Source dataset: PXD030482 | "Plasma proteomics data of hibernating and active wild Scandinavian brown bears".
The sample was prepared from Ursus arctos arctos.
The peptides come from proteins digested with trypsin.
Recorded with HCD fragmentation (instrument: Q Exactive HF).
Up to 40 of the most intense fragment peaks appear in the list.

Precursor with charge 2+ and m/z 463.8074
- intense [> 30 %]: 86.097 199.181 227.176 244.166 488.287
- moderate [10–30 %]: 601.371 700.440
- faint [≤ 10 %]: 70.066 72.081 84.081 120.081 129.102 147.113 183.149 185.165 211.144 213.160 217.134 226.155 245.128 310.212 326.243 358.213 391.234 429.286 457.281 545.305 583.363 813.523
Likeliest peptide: LLVLPFPK [99%]
Formula: C48H79N9O9 | Calculated monoisotopic mass: 925.6001 Da | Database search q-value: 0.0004 | Order not shown by the fragments: none
Annotation:
  147.113 y1+
  244.166 y2+
  391.234 y3+
  488.287 y4+
  601.371 y5+
  700.440 y6+
  813.523 y7+
  227.176 b2+
  326.243 b3+
  129.102 y1-H2O+
  226.155 y2-H2O+
  199.181 a2+
  183.149 internal LP-CO
  185.165 internal LV-CO
  211.144 internal LP
  213.160 internal LV
  217.134 internal PF-CO
  245.128 internal PF
  310.212 internal VLP
  358.213 internal LPF
  457.281 internal VLPF
  70.066 Imm-P
  72.081 Imm-V
  84.081 Imm-K-NH3
  86.097 Imm-L/I
  120.081 Imm-F